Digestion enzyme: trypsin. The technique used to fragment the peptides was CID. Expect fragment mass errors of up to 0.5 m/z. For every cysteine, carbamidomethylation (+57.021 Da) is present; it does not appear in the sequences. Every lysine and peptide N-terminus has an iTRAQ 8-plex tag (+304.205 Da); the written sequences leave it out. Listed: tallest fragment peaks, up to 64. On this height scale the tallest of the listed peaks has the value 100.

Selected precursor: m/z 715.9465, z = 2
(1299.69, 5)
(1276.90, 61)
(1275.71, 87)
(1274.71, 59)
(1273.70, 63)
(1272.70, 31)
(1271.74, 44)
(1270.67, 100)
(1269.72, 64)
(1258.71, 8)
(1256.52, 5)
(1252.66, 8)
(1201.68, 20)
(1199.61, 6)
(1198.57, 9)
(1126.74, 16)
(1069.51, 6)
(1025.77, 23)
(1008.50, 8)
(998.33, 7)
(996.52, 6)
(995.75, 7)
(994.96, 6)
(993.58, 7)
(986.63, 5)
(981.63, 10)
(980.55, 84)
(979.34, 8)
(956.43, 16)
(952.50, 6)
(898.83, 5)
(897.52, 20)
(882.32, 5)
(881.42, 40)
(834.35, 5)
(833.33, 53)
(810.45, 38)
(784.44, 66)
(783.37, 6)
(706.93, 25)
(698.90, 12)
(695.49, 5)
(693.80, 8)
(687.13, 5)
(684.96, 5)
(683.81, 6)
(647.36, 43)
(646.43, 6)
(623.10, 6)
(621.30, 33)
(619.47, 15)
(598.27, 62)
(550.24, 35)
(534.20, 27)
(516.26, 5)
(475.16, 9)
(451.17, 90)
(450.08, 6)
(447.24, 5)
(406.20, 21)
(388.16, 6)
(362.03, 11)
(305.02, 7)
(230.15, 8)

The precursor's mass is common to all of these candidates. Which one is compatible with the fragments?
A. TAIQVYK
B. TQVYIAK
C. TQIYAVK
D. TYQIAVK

The answer is C.

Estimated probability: 0.99
Peak labels:
mz,ion
406.20,b(1)
451.17,y(1)
516.26,b(2)-H2O
534.20,b(2)
550.24,y(2)
619.47,a(3)
621.30,y(3)
647.36,b(3)
706.93,precursor-H2O++
784.44,y(4)
810.45,b(4)
881.42,b(5)
882.32,b(5) iso1
897.52,y(5)
952.50,a(6)
980.55,b(6)
981.63,b(6) iso1
1008.50,y(6)-NH3
1025.77,y(6)